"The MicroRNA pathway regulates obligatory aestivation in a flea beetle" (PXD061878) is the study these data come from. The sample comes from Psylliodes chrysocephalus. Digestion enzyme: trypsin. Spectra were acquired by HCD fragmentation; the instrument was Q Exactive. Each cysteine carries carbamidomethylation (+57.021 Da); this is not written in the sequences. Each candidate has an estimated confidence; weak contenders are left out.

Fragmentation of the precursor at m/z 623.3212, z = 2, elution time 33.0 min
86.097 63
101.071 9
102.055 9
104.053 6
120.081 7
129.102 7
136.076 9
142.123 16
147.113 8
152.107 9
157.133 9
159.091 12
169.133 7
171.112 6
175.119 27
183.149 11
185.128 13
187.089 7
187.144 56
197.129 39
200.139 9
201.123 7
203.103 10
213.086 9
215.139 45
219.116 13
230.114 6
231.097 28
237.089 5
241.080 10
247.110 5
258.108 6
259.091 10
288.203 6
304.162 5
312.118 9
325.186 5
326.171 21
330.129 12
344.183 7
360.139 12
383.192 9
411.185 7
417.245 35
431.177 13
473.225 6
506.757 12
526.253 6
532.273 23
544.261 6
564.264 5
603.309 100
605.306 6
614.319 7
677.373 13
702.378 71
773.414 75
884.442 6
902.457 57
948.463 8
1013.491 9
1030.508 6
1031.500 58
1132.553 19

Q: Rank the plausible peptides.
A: LTQ[Deamidated]EAVADLER (confidence 0.99)

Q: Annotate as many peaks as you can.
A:
86.097: imm(L/I)
102.055: imm(E)
171.112: int. AV
175.119: y1
187.144: a2
197.129: b2-H2O
203.103: int. TQ[Deamidated]-CO
213.086: int. TQ[Deamidated]-H2O
215.139: b2
231.097: int. TQ[Deamidated]
241.080: int. Q[Deamidated]E-H2O
259.091: int. Q[Deamidated]E
304.162: y2
312.118: int. Q[Deamidated]EA-H2O
326.171: b3-H2O
330.129: int. Q[Deamidated]EA
344.183: b3
360.139: int. TQ[Deamidated]E
417.245: y3
431.177: int. TQ[Deamidated]EA
473.225: b4
526.253: b5-H2O
532.273: y4
544.261: b5
603.309: y5
614.319: p-H2O^2
702.378: y6
773.414: y7
884.442: y8-H2O
902.457: y8
1013.491: y9-H2O
1031.500: y9
1132.553: y10

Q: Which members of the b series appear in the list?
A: b2, b3, b4 and b5.

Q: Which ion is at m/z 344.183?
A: At m/z 344.183: b3, corresponding to the first 3 residues (LTQ), charge 1+.

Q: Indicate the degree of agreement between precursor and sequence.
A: The error is +2.4 ppm relative to the theoretical m/z of 623.3197.

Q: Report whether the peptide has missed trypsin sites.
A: No site was missed.